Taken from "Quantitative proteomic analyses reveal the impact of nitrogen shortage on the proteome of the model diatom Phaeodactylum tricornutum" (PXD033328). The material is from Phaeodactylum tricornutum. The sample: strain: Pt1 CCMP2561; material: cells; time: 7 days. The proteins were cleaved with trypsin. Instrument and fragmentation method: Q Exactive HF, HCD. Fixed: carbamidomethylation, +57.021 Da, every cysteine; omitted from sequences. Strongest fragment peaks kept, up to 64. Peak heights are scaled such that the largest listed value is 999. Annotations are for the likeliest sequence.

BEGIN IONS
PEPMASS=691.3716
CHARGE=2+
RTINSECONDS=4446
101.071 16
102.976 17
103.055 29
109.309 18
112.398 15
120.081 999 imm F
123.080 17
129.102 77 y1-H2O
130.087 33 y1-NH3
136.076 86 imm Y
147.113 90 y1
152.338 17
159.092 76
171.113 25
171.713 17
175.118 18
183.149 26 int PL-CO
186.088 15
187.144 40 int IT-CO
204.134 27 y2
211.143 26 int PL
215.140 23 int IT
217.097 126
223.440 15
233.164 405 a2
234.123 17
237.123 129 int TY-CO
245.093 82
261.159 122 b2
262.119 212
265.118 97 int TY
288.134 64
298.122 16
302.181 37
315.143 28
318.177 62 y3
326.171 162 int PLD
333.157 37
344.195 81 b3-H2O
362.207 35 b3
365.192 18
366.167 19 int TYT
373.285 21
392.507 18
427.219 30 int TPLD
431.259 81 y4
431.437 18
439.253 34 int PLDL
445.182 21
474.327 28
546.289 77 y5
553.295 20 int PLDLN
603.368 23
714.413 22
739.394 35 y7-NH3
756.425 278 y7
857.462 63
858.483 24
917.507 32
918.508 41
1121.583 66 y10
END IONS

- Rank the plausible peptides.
  FITYTPLDLNGK
Match probability: 0.99